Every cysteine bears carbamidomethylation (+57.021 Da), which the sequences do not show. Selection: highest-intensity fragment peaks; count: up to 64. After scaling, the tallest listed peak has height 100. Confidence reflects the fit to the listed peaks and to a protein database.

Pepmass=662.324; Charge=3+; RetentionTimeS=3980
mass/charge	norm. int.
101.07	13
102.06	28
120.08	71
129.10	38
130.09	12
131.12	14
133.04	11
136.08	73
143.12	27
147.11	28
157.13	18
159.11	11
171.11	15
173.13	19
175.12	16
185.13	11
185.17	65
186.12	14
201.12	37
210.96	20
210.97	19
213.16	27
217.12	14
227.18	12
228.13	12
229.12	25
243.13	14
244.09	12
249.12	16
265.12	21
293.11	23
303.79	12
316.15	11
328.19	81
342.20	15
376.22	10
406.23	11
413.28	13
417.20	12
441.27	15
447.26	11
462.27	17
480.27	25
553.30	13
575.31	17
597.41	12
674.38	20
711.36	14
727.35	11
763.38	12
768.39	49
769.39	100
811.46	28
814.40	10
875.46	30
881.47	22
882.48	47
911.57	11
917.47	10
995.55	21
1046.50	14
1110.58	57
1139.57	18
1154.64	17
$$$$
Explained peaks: {"147.11": "y1", "376.22": "y4", "447.26": "y5", "575.31": "y6", "674.38": "y7", "917.47": "y9", "1046.50": "y10", "316.15": "b3", "417.20": "b4", "129.10": "y1-18", "130.09": "y1-17", "201.12": "y2-17", "101.07": "Imm-Q", "102.06": "Imm-E", "120.08": "Imm-F"}
Rank 1: SDITFVEFENEVQAGTAK [98%]
Modified residues: none; Calculated mass: 1983.9426 Da; Protein: U1 small nuclear ribonucleoprotein A-like isoform X1 (LOC116308596, A0A6P8J5F7); Protein positions: 208-225; Precursor neutral mass: 1983.950 Da; Stretches of unproven order: S1-I3, F5-F8, N10-E11, G15-A17

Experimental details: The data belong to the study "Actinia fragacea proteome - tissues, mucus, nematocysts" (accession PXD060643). Organism of origin: Actinia fragacea. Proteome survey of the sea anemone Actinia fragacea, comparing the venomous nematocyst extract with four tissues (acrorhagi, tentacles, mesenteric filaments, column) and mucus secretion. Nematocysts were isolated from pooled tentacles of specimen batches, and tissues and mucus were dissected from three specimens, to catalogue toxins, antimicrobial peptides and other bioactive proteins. Recorded for this sample: extract: SDT buffer protein extract, trypsin digest. Protein digestion was performed with trypsin. Fragment spectra were generated by HCD and measured on Q Exactive HF.